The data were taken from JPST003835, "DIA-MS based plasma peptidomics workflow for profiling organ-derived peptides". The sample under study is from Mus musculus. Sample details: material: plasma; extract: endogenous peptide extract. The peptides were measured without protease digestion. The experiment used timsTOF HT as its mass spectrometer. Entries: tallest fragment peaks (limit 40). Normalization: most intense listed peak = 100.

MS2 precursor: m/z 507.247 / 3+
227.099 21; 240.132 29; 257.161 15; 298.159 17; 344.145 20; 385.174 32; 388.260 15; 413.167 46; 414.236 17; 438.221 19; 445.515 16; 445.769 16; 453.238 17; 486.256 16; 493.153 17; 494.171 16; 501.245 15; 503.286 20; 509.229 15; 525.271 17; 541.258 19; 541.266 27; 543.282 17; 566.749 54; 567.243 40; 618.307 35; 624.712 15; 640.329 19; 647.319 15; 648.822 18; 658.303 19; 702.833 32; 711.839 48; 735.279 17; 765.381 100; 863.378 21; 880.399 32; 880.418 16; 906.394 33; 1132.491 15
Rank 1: PEGEKVDFDDIQK
Certainty: 99%
Calculated mass: 1518.7202 Da; Explained intensity: 65%; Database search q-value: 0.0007; Taxon: Mus musculus; Stretches of unproven order: G3-E4, I11-K13
Matched peaks:
mz,ion
765.381,y_6
566.749,b_10²⁺
711.839,y_12²⁺
413.167,b_4
618.307,y_5
880.399,y_7
702.833,y_12-H2O²⁺
385.174,a_4
863.378,y_7-NH3
227.099,b_2
503.286,y_4
344.145,internal-DDI
640.329,b_6
541.258,b_5
414.236,internal-GEKV
493.153,internal-DFDD
486.256,y_4-NH3
1132.491,b_10
647.319,y_11²⁺
501.245,precursor-H2O³⁺
509.229,b_9²⁺
388.260,y_3
257.161,y_2-H2O